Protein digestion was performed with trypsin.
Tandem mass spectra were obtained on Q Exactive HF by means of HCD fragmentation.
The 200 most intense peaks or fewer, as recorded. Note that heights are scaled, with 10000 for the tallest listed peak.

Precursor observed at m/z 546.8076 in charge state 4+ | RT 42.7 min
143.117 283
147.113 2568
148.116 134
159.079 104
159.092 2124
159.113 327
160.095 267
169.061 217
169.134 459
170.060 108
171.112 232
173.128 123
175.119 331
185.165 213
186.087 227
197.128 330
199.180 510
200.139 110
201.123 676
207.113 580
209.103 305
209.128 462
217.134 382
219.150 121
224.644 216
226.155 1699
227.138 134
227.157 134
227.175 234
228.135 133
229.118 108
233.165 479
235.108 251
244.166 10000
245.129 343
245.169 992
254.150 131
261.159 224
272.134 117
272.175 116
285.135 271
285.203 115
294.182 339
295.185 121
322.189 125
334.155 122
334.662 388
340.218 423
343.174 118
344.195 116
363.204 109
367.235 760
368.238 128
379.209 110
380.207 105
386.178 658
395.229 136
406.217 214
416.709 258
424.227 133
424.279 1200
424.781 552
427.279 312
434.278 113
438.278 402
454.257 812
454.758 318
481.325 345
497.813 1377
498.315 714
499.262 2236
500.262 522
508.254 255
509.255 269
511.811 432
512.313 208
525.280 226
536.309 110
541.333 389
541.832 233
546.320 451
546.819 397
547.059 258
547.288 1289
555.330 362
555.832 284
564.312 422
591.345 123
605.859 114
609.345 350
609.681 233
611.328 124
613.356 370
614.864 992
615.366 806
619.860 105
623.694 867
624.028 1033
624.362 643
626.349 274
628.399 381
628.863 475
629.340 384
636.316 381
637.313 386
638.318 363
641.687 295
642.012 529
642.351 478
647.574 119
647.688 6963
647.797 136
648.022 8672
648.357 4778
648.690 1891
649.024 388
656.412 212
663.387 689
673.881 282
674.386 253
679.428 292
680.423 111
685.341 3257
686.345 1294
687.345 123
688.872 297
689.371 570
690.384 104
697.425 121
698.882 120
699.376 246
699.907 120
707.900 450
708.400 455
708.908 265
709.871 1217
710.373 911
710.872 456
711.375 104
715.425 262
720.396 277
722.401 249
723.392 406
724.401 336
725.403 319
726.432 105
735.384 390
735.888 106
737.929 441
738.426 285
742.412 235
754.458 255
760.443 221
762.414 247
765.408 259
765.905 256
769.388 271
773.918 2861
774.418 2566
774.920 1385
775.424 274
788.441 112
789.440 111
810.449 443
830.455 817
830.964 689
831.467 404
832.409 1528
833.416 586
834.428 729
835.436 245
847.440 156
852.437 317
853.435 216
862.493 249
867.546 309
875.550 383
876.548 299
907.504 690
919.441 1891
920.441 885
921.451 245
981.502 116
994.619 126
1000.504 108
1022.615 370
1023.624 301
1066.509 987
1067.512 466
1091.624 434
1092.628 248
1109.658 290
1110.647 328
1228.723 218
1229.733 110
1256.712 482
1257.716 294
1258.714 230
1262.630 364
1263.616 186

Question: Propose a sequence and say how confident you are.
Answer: [Gln->pyro-Glu]-QGLIKRPVFSFWLNRDPK
Certainty: 0.99

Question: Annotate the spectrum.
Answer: y1+ (147.113), y1+ 13C (148.116), immonium W (159.092), immonium W 13C (160.095), b2+ (169.061), y2-H2O+ (226.155), y2-NH3+ (227.138), y2-H2O+ 13C (227.157), y2+ (244.166), y2+ 13C (245.169), a3+ (254.150), b6++ (340.218), internal-PVF (344.195), y6-NH3++ (363.204), a4+ (367.235), a4+ 13C (368.238), internal-NRD (386.178), b4+ (395.229), b8++ (438.278), internal-KRPV (481.325), internal-LNRD (499.262), internal-LNRD 13C (500.262), b9++ (511.811), b9++ 13C (512.313), b10++ (555.330), b10++ 13C (555.832), b15+++ (609.345), b15+++ 13C (609.681), y5-H2O+ (611.328), b11-H2O++ (619.860), b11++ (628.863), y5+ (629.340), b16+++ (647.688), b16+++ 13C (648.022), b16+++ 13C2 (648.357), b16+++ 13C3 (648.690), b6+ (679.428), y6+ (742.412), b8+ (875.550), b8+ 13C (876.548), a9+ (994.619), b9+ (1022.615), b9+ 13C (1023.624), b10-H2O+ (1091.624), b10-H2O+ 13C (1092.628), b10+ (1109.658), a11+ (1228.723), a11+ 13C (1229.733), b11+ (1256.712), b11+ 13C (1257.716), b11+ 13C2 (1258.714)
Likely co-fragmented peptide: HAIGEQFEWIEFK/3 at m/z 545.27, with b2+ (209.103), y2+ (294.182), b3+ (322.189), b4+ (379.209), b5+ (508.254), y4+ (536.309)